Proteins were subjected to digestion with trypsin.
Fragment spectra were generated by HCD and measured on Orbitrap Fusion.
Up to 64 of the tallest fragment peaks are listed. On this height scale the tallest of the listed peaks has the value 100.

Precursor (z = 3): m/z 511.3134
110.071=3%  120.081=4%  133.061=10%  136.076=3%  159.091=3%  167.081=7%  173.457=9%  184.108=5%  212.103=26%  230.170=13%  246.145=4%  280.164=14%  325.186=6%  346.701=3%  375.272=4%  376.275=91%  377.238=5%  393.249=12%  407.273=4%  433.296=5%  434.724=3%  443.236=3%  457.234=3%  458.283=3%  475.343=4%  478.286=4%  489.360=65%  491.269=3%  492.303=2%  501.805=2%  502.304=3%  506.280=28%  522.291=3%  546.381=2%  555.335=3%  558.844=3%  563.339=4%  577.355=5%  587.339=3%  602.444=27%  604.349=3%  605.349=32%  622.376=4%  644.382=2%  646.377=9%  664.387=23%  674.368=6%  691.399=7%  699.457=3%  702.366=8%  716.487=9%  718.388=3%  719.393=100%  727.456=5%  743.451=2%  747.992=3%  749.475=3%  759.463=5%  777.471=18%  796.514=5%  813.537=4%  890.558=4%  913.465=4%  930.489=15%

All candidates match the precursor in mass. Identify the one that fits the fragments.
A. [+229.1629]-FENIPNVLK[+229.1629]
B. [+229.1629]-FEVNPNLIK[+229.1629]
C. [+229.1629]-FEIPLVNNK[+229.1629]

[+229.1629]-FEVNPNLIK[+229.1629], listed as B.

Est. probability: 0.99
Peaks accounted for:
ion	m/z
imm. F	120.081
int. NP-CO	184.108
int. NP	212.103
tag ion	230.170
int. PNL	325.186
y1	376.275
b1	377.238
y5(2+)	407.273
a2	478.286
y2	489.360
b2	506.280
a3	577.355
b3-H2O	587.339
y3	602.444
b3	605.349
a4	691.399
y4-NH3	699.457
b4-NH3	702.366
y4	716.487
b4	719.393
y5-NH3	796.514
y5	813.537
b6-NH3	913.465
b6	930.489